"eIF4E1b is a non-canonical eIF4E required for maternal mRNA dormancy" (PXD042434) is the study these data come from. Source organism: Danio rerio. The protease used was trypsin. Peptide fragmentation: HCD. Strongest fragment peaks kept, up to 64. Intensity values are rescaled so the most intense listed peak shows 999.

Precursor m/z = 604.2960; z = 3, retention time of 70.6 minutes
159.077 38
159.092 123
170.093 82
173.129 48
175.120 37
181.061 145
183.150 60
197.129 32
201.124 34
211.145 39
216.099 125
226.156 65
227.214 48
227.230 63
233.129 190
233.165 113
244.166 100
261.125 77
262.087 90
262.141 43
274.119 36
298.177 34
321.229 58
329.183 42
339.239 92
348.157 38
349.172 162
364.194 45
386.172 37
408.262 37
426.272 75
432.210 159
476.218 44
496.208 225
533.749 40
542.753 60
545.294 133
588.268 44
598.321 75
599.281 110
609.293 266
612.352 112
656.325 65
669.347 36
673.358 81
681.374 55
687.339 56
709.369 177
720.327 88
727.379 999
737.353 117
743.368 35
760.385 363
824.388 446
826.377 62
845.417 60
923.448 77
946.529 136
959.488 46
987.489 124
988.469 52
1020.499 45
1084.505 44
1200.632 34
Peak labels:
262.141  y2
349.172  y3
496.208  y4
609.293  y5
737.353  y6
824.388  y7
1084.505  y9
542.753  y9++
226.156  b2
339.239  b3
426.272  b4
612.352  b5
727.379  b6
364.194  b6++
987.489  b8
432.210  y4-CH4SO
545.294  y5-CH4SO
720.327  y6-NH3
760.385  y7-CH4SO
923.448  y8-CH4SO
1020.499  y9-CH4SO
533.749  y9-H2O++
321.229  b3-H2O
408.262  b4-H2O
709.369  b6-H2O
173.129  int. LS-CO
183.150  int. PL-CO
201.124  int. LS
211.145  int. PL
216.099  int. SQ
233.129  int. PY-CO
261.125  int. PY
274.119  int. SW
298.177  int. PLS
329.183  int. SQI
348.157  int. PYS
476.218  int. PYSQ
599.281  int. PLSWD
159.092  W immonium
Proposed sequence: KPLSWDPYSQIM[Oxidation]SDK
How sure: confident, 99%
Molecular formula: C81H123N19O26S; Calculated mass: 1809.8607 Da; Explained intensity: 76%; Bond coverage: 11 of 14; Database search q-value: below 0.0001; Protein's organism: Danio rerio; Measured neutral mass: 1809.866 Da; Order not fixed by the main ion series: K1-P2, P7-Y8, D14-K15